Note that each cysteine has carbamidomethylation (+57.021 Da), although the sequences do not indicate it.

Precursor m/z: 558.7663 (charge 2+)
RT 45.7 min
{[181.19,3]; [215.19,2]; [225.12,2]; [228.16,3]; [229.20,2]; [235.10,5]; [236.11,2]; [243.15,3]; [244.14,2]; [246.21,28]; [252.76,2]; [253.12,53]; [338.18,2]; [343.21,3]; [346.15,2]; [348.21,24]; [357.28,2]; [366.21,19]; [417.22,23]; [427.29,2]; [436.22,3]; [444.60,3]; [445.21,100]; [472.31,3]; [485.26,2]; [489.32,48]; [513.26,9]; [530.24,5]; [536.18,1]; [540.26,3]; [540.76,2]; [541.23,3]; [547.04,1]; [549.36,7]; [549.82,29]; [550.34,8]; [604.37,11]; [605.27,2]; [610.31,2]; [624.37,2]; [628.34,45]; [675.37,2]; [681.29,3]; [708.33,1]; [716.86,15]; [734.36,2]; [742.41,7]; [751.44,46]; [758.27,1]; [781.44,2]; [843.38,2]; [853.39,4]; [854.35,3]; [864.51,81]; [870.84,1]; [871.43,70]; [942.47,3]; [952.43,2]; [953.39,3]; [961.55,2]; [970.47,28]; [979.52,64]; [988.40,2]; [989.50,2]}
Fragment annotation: 246.21 is y2, 489.32 is y4, 604.37 is y5, 751.44 is y6, 864.51 is y7, 979.52 is y8, 253.12 is b2, 366.21 is b3, 513.26 is b4, 628.34 is b5, 742.41 is b6, 871.43 is b7, 436.22 is b7^2+, 970.47 is b8, 228.16 is y2-18, 472.31 is y4-17, 235.10 is b2-18, 348.21 is b3-18, 610.31 is b5-18, 853.39 is b7-18, 953.39 is b8-17, 225.12 is a2, 843.38 is a7, 942.47 is a8, 549.82 is p-18^2+, 605.27 is y5 isotope
Likeliest peptide: HDIFDNEVK (confidence 99%)
Formula: C49H73N13O17 | Theoretical neutral mass: 1115.5247 Da | Precursor error: -6.0 ppm | Share of listed intensity explained: 73% | Cleavages seen: 8 of 8 | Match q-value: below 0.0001 | Source protein: Glycerol-3-phosphate dehydrogenase [NAD(+)] (AB1Y20_005393, A0AB34J407) | Protein's organism: Prymnesium parvum | Neutral mass: 1115.518 Da | Order not fixed by the main ion series: none

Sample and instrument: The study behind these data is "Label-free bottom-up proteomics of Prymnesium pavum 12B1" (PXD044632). Species sampled: Prymnesium parvum. Sample conditions: strain: 12B1; material: lyophilized cell pellet; extract: tryptic peptides (urea/SDS lysate). Cleavage enzyme: trypsin. Tandem mass spectra were obtained on Orbitrap Fusion by means of CID fragmentation. Low-resolution MS/MS; allow 0.5 m/z on fragment masses.